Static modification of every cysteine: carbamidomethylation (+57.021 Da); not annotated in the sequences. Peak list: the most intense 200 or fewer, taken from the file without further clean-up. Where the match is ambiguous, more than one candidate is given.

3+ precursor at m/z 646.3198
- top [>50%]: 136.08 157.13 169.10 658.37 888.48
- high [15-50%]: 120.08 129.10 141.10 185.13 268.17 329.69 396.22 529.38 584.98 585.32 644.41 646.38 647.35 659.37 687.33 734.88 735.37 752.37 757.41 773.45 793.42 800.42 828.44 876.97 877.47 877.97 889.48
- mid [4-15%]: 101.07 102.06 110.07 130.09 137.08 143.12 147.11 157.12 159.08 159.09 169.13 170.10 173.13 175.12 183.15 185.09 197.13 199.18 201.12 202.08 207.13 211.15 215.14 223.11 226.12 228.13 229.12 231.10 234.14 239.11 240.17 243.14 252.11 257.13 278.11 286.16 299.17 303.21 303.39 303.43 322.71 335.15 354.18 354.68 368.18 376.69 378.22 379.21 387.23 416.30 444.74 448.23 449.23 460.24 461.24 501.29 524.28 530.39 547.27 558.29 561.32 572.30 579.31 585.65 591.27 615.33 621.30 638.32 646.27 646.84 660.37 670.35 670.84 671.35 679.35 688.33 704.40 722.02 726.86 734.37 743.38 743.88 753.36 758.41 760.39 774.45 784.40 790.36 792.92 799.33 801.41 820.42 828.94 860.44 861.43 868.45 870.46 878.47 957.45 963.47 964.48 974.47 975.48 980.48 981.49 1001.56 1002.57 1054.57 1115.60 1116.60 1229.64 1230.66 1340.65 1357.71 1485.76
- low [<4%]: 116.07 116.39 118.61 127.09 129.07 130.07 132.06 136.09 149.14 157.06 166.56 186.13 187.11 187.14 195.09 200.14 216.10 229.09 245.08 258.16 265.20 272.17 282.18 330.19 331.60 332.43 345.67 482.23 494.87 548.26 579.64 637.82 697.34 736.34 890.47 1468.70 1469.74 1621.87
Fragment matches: 658.37 [y5], 136.08 [imm. Y], 659.37 [y5 isotope], 687.33 [b6], 800.42 [b7], 329.69 [y5++], 335.15 [y2], 974.47 [y8], 561.32 [y4], 175.12 [y1], 963.47 [b8], 572.30 [b5], 448.23 [y3], 975.48 [y8 isotope], 226.12 [b2-NH3], 102.06 [imm. E], 243.14 [b2], 137.08 [imm. Y isotope], 964.48 [b8 isotope], 957.45 [y8-NH3], 688.33 [b6 isotope], 330.19 [y5++ isotope]
Peptide candidates:
1) NKTEVDIYNSDPLICR | 99%
Elemental formula: C82H133N23O29S | Theoretical neutral mass: 1935.9360 Da | Precursor mass error: +0.8 ppm | Share of listed intensity explained: 20% | Cleavages seen: 10 of 15 | Organism: Homo sapiens | Order taken from the database: N1-K2, T3-V5, N9-D11
Another precursor seems to contribute: ALPAVQQNNLDEDLIRK, 3+, precursor 646.35. Ions: 147.11 [y1], 185.13 [b2], 303.21 [y2], 416.30 [y3], 529.38 [y4], 644.41 [y5], 773.45 [y6], 888.48 [y7], 1001.56 [y8], 1115.60 [y9], 1229.64 [y10], 1357.71 [y11], 1485.76 [y12]

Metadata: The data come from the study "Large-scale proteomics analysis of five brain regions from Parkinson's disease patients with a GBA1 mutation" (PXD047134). Sample organism: Homo sapiens. Sample conditions: material: brain tissue; clinical group: idiopathic Parkinson's disease. Digestion enzyme: trypsin. Measured on Q Exactive HF (HCD).